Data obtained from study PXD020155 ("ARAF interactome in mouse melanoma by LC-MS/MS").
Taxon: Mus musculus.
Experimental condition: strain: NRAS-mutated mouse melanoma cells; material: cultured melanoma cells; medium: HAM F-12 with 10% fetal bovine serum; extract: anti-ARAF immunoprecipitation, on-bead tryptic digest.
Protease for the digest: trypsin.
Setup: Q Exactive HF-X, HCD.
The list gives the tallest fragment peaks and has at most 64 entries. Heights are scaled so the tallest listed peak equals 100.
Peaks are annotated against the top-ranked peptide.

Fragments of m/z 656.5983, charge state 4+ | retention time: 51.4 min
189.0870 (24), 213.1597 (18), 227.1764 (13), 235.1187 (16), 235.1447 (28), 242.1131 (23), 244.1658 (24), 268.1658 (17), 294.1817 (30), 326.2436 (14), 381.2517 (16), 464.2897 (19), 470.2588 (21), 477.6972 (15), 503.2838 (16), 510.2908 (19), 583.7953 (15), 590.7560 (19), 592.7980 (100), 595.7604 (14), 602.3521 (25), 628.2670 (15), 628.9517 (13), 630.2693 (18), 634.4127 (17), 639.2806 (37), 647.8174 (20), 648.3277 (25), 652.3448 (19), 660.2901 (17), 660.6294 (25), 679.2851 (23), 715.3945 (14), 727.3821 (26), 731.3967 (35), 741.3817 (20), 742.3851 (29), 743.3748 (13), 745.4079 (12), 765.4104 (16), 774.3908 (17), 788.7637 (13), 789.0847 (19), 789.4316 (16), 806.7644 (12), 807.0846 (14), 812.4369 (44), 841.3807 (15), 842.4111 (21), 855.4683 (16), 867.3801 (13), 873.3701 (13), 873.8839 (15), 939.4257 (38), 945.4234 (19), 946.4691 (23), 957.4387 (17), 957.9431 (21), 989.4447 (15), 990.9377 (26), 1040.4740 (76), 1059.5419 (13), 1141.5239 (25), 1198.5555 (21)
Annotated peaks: 189.0870 (b2); 242.1131 (b3-H2O); 503.2838 (y4); 602.3521 (y5); 652.3448 (precursor-NH3^4); 715.3945 (y12^2); 727.3821 (y18^3); 731.3967 (y6); 774.3908 (b14-NH3^2); 788.7637 (y20^3); 812.4369 (y21^3)
Possible identities:
- STAALHQENNKIKELSQEVENLK: probable, 90%
Mods: none; Theoretical neutral mass: 2622.3613 Da; Mass error: +1.1 ppm; Share of listed intensity explained: 18%; Protein's organism: Mus musculus; Observed mass: 2622.364 Da; Residues the ladder does not order: S1-T2, A4-L5, H6-K11, I12-Q17, E20-K23